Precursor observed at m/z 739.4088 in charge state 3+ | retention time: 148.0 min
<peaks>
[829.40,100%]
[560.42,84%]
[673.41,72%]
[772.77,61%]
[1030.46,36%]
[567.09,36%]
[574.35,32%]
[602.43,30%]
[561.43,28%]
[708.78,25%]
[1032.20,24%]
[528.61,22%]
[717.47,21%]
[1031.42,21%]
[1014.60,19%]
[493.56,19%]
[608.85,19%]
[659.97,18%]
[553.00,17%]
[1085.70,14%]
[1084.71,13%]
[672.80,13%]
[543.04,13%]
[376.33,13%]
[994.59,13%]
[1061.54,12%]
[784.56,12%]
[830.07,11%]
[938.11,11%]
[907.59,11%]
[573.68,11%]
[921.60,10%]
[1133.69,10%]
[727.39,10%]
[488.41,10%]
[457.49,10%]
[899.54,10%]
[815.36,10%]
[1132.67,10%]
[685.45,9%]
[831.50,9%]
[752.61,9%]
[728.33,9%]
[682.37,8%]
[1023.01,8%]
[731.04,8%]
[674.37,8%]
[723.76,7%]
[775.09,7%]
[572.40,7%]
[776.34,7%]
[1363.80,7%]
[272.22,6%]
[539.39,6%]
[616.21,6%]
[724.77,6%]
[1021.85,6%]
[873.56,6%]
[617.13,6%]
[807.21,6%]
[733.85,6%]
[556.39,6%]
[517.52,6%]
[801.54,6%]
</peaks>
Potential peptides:
1. (tmt)-LTEFHGAFPDAQLPSK(tmt) | near certain
Theoretical neutral mass: 2215.2043 Da | Matched intensity: 48% | Cleavages seen: 7 of 15 | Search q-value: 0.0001
Interpreted peaks: [(376.33, "y1+"), (493.56, "b7++"), (543.04, "y8++"), (560.42, "y3+"), (561.43, "y3+ M+1"), (567.09, "b8++"), (616.21, "y9++"), (672.80, "b10++"), (673.41, "y4+"), (674.37, "y4+ M+1"), (708.78, "b11++"), (772.77, "b12++"), (784.56, "y5-NH3+"), (801.54, "y5+"), (829.40, "b13++"), (1084.71, "y8+"), (1132.67, "b8+")]

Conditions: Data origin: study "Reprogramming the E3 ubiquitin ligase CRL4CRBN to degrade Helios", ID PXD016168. Sampled organism(s): Homo sapiens. The sample: run type: fraction series; strain: Jurkat; material: cells; health: T-cell acute lymphoblastic leukemia cell line; time: 4 hours; tmt channels: vehicle (DMSO) x3, ALV1 1 µM, ALV2 1 µM; fraction: 21. Cleavage enzyme: trypsin. Instrument: Orbitrap Fusion Lumos (fragmentation by CID). Expect fragment mass errors of up to 0.5 m/z.